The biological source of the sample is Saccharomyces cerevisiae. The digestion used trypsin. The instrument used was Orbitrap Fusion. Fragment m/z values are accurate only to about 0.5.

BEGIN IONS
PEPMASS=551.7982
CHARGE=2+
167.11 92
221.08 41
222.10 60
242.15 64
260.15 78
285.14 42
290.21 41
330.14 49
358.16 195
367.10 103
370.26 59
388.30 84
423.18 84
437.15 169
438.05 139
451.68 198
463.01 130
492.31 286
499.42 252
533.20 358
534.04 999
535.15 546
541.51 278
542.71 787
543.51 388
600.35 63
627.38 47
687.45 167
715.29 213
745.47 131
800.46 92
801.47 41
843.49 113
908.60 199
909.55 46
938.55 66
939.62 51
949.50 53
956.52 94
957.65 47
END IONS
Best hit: H[+57.0215]YLEDKLK
Estimated confidence: possible, 50%
Not ruled out: [+57.0215]-HYLEDKLK (possible, 40%)
Protein: SWI/SNF chromatin-remodeling complex subunit SNF5 (SNF5, P18480); Protein positions: 437-444; Species: Saccharomyces cerevisiae
Peaks accounted for for the first candidate: y2 260.15; y3 388.30; y6 745.47; y7 908.60; b2 358.16; b4 600.35; b5 715.29; b6 843.49; b7 956.52; y2-18 242.15; y3-18 370.26; b7-18 938.55; a1 167.11; a2 330.14; prec-18^2 542.71; y7 13C 909.55; b7 13C 957.65